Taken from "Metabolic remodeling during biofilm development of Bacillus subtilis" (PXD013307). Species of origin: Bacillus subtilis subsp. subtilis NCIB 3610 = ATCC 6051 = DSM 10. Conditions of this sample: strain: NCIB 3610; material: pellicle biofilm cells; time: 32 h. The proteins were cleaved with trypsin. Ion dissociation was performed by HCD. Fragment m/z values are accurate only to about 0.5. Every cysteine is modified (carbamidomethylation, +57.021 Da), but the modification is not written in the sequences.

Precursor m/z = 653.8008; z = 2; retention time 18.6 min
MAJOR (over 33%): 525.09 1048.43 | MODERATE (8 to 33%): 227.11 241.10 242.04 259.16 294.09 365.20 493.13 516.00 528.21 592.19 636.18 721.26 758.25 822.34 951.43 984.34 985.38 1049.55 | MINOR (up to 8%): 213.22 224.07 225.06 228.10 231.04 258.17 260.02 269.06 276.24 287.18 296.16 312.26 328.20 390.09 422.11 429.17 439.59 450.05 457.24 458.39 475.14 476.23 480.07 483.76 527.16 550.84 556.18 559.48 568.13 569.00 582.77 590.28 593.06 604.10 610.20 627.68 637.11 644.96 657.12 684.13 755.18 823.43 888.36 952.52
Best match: NGSPETEVQAM[Oxidation]K
Assignment confidence: very high, 99%
Cleavages seen: 8 of 11 | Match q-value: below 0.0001 | From protein: Cephalosporin-C deacetylase (cah, P94388) | Location: 232-243
Ion assignments: 294.09 (y2); 365.20 (y3); 493.13 (y4); 592.19 (y5); 721.26 (y6); 822.34 (y7); 951.43 (y8); 1048.43 (y9); 525.09 (y9(2+)); 259.16 (b3); 475.14 (y4-H2O); 241.10 (b3-H2O); 242.04 (b3-NH3); 568.13 (b6-H2O); 231.04 (a3); 328.20 (a4); 457.24 (a5); 593.06 (y5+i); 823.43 (y7+i); 952.52 (y8+i); 1049.55 (y9+i)